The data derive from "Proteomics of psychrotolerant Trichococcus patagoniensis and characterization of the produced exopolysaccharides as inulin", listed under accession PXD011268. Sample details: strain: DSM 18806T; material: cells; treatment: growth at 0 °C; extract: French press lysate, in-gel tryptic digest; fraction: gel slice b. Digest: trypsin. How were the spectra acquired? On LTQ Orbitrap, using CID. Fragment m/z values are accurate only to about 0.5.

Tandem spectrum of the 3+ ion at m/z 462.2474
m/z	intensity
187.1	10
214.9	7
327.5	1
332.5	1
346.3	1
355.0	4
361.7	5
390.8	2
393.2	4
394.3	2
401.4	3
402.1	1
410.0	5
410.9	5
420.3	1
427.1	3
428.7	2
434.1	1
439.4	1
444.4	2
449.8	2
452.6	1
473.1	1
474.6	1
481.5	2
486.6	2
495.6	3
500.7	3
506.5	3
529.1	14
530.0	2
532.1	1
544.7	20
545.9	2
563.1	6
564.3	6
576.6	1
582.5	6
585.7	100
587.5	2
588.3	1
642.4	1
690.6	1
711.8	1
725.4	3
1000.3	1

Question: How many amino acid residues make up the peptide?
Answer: Length: 14 residues.

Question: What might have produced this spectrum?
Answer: TIIGFGAPDAGTHK (99%)

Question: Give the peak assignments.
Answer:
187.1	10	a2+
214.9	7	unassigned
327.5	1	unassigned
332.5	1	unassigned
346.3	1	unassigned
355.0	4	unassigned
361.7	5	unassigned
390.8	2	unassigned
393.2	4	unassigned
394.3	2	unassigned
401.4	3	unassigned
402.1	1	unassigned
410.0	5	unassigned
410.9	5	unassigned
420.3	1	unassigned
427.1	3	y9++
428.7	2	unassigned
434.1	1	unassigned
439.4	1	unassigned
444.4	2	unassigned
449.8	2	unassigned
452.6	1	unassigned
473.1	1	unassigned
474.6	1	unassigned
481.5	2	unassigned
486.6	2	unassigned
495.6	3	unassigned
500.7	3	unassigned
506.5	3	unassigned
529.1	14	y11++
530.0	2	unassigned
532.1	1	unassigned
544.7	20	unassigned
545.9	2	unassigned
563.1	6	unassigned
564.3	6	unassigned
576.6	1	unassigned
582.5	6	unassigned
585.7	100	y12++
587.5	2	unassigned
588.3	1	unassigned
642.4	1	unassigned
690.6	1	unassigned
711.8	1	unassigned
725.4	3	y7+
1000.3	1	unassigned

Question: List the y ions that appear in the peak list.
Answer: y7, y9, y11 and y12.

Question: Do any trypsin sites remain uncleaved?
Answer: Missed sites: 0.

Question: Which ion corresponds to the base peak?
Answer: m/z 585.7 corresponds to y12++, i.e. the last 12 residues (IGFGAPDAGTHK), charge 2+.